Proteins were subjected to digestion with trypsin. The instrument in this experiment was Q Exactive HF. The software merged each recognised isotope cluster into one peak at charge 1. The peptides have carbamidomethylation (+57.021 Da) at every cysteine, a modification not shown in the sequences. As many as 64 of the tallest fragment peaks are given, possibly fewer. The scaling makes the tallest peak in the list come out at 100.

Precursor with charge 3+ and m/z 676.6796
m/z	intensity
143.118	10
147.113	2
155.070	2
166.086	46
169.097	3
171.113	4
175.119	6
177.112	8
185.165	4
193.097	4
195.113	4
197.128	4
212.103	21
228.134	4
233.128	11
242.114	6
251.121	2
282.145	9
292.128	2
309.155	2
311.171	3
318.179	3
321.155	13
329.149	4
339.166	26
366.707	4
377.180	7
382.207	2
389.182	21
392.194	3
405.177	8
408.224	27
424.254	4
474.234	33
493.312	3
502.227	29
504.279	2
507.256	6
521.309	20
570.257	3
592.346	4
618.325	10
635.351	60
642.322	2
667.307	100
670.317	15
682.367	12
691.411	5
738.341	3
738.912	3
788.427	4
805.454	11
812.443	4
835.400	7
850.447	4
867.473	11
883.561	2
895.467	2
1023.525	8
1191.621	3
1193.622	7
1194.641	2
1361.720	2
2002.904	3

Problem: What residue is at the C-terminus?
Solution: F, that is, phenylalanine.

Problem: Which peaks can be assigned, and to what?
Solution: 166.086: y1 | 329.149: y2 | 570.257: y5 | 667.307: y6 | 738.341: y7 | 835.400: y8 | 171.113: b2 | 382.207: b4 | 691.411: b7 | 805.454: b8 | 1193.622: b11 | 1361.720: b13 | 788.427: b8-NH3 | 143.118: a2 | 242.114: internal PSG | 282.145: internal PPS | 309.155: internal PNP | 311.171: internal VPN | 339.166: internal PPSG | 389.182: internal PYQ | 405.177: internal PSGY | 408.224: internal VPNP | 424.254: internal NPVI | 502.227: internal PPSGY | 507.256: internal PAPPSG | 521.309: internal PNPVI | 635.351: internal PNPVIN

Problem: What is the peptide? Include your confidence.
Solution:
* AVPNPVINPYQPAPPSGYF, probability 0.98

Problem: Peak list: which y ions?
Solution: y1, y2, y5, y6, y7 and y8.

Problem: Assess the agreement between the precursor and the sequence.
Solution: We calculate m/z 676.6790, so the error is +0.8 ppm.